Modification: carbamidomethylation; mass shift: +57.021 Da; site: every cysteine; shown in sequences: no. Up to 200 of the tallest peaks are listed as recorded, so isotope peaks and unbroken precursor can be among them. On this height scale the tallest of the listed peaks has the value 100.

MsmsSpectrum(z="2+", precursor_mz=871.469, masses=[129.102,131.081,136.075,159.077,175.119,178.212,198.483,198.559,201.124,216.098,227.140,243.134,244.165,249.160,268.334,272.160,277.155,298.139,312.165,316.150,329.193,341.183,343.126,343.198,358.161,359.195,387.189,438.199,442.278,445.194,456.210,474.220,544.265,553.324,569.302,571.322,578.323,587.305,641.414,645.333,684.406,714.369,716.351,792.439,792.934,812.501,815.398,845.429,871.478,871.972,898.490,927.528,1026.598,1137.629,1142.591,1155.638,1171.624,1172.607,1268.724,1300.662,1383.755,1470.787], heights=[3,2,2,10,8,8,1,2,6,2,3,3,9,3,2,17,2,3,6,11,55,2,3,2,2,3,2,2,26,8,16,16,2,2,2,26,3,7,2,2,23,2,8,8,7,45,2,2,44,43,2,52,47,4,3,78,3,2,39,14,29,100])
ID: SAISDIEVDKIEIPGR
Probability: 99%
Molecular formula: C75H128N20O27 | Intensity explained: 93% | Bond coverage: 13 of 15 | Measured neutral mass: 1740.923 Da
Peaks accounted for: 1470.787 [y13], 1155.638 [y10], 329.193 [y3], 927.528 [y8], 1026.598 [y9], 812.501 [y7], 871.478 [p++], 871.972 [p++ M+1], 1268.724 [y11], 1383.755 [y12], 442.278 [y4], 571.322 [y5], 684.406 [y6], 272.160 [b3], 456.210 [b5-H2O], 474.220 [b5], 1300.662 [b12], 316.150 [int(ISD)], 159.077 [b2], 244.165 [a3], 792.439 [y14++], 716.351 [b7], 175.119 [y1], 445.194 [int(SDIE)], 792.934 [y14++ M+1], 587.305 [b6], 201.124 [int(IS)], 312.165 [y3-NH3], 1137.629 [y10-H2O], 298.139 [int(ISD-H2O)], 359.195 [b4], 1171.624 [b11], 243.134 [int(IE)], 578.323 [y10++], 341.183 [b4-H2O], 131.081 [a2], 387.189 [int(AISD)], 343.198 [int(VDK)], 358.161 [int(DIE)]

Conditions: The study covers Spodoptera frugiperda and Trichoplusia ni. Experimental condition: strain: High Five; material: cells; extract: tryptic peptides, high pH reversed-phase prefractionated; method: MaxQuant Andromeda peak list, HCD FTMS. The proteins underwent trypsin digestion. Processing: isotope clusters collapsed and converted to charge 1; other peaks left as measured.